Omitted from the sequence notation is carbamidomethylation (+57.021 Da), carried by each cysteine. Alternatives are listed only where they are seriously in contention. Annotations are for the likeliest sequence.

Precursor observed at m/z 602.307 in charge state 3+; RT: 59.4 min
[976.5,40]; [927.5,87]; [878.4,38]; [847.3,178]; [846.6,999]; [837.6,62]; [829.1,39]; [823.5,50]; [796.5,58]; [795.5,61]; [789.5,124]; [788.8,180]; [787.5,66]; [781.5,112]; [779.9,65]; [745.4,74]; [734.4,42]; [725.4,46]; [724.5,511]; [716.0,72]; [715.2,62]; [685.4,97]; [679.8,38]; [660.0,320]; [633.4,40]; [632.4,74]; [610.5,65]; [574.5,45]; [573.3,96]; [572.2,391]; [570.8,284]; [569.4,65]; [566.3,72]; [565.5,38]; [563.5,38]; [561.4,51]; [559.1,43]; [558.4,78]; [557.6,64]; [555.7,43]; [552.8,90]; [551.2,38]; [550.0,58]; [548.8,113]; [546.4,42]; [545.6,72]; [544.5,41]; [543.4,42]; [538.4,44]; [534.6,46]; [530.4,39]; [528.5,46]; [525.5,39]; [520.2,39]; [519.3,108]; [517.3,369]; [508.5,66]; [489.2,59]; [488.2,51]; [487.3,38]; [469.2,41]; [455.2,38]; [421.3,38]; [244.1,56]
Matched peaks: 244.1 [y2+], 878.4 [y7+], 610.5 [y10++], 660.0 [y11++], 724.5 [y12++], 788.8 [y13++], 846.6 [y14++], 487.3 [b4+], 927.5 [b8+], 781.5 [b13++], 469.2 [b4-H2O+]
Potential peptides:
- LN[+0.9840]EEVEIVGYREEPK	probable, 95%
Modified residues: deamidation on N2 | Intensity explained: 38% | Cleavages seen: 7 of 14 | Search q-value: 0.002 | Taxon: Mesomycoplasma hyopneumoniae | Precursor neutral mass: 1803.899 Da | Order taken from the database: E6-V8, G9-E13, P14-K15

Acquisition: Species listed for the study: Mesomycoplasma hyopneumoniae 232 and Mycoplasma feriruminatoris. Proteolytic enzyme: trypsin. The measurements used LTQ Orbitrap Velos as the mass spectrometer and CID for fragmentation. Low-resolution MS/MS; allow 0.5 m/z on fragment masses.